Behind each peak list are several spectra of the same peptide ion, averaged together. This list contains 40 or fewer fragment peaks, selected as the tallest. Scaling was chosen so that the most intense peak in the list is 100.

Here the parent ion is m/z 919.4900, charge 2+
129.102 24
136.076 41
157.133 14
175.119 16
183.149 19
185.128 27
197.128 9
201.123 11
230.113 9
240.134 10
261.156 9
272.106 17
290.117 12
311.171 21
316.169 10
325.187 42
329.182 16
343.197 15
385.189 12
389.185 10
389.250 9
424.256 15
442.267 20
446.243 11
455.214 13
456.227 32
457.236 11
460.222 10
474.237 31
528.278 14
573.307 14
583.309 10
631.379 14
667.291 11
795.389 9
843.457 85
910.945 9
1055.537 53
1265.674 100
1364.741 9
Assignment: ALMSAVPIPDPDLEKNK
ID confidence: 0.99
Modifications: none; Protein: Oligopeptide transport ATP-binding protein OppF (oppF, P77737); Taxon: Escherichia coli; Order taken from the database: A1-L2, S4-A5, P7-I8, P9-D10, P11-D12, L13-E14, N16-K17
What each peak is: 261.16 (y2 +NK) | 389.25 (y3 +K) | 631.38 (y5 +LE) | 843.46 (y7 +PD) | 1055.54 (y9 +PD) | 1265.67 (y11 +PI) | 1364.74 (y12 +V) | 185.13 (b2 +AL) | 316.17 (b3 +M) | 474.24 (b5 +SA) | 573.31 (b6 +V) | 129.10 (y1-H2O) | 385.19 (b4-H2O) | 456.23 (b5-H2O) | 157.13 (a2) | 446.24 (a5) | 197.13 (int. VP) | 272.11 (int. MSA-H2O) | 290.12 (int. MSA) | 389.19 (int. MSAV) | 455.21 (int. PDLE) | 583.31 (int. PDLEK) | 667.29 (int. PDPDLE) | 457.24 (b5-H2O isotope)

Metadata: The sample comes from Escherichia coli. Method used for fragmentation: HCD.